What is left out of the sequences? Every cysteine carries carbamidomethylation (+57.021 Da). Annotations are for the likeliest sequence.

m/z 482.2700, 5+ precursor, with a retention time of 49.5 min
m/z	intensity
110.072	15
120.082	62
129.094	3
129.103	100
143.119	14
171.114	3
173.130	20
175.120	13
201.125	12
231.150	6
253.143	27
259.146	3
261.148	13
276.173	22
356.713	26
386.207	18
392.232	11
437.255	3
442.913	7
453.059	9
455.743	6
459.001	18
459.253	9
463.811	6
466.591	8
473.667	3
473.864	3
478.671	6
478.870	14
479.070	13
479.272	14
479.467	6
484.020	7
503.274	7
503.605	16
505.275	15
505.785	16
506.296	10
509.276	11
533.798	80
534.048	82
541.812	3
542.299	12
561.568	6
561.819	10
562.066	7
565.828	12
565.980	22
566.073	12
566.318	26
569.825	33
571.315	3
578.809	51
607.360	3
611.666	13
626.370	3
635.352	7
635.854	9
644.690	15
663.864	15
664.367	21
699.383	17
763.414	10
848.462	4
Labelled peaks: y1 = 175.120, y5(3+) = 261.148, y6(2+) = 455.743, y7(2+) = 505.275, y8(2+) = 578.809, y8(3+) = 386.207, y9(2+) = 635.352, y10(2+) = 663.864, y10(3+) = 442.913, y11(2+) = 699.383, y11(3+) = 466.591, y12(2+) = 763.414, y12(3+) = 509.276, y13(3+) = 542.299, y14(2+) = 848.462, y14(3+) = 565.980, y15(3+) = 611.666, y16(3+) = 644.690, b2 = 276.173, b6(2+) = 356.713, b7(2+) = 392.232, b11(2+) = 569.825, b12(2+) = 626.370, b2-17 = 259.146, precursor-18(5+) = 478.671, precursor-17(5+) = 478.870, internal AV-28 = 143.119, internal AV = 171.114, internal SI-28 = 173.130, internal SI = 201.125, internal SIVH = 437.255, immonium H = 110.072, immonium F = 120.082, precursor-17(5+) M+1 = 479.070, precursor-17(5+) M+2 = 479.272, y14(3+) M+1 = 566.318, y9(2+) M+1 = 635.854, y10(2+) M+1 = 664.367
Proposed peptides:
  FKSIVHAVQAGIFVERMYRR: fairly confident
Mods: none | Chemical formula: C110H175N33O26S | Calculated mass: 2406.3107 Da | Mass error: +1.2 ppm | Share of listed intensity explained: 56% | Source protein: Dual specificity calcium/calmodulin-dependent 3',5'-cyclic nucleotide phosphodiesterase 1C (PDE1C, Q14123) | Taxon: Homo sapiens | Measured neutral mass: 2406.314 Da | Residues whose order the peaks leave open: F1-K2, S3-I4, R16-R19

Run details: Biological source: Homo sapiens. Protein cleavage by trypsin. The fragments were produced by HCD.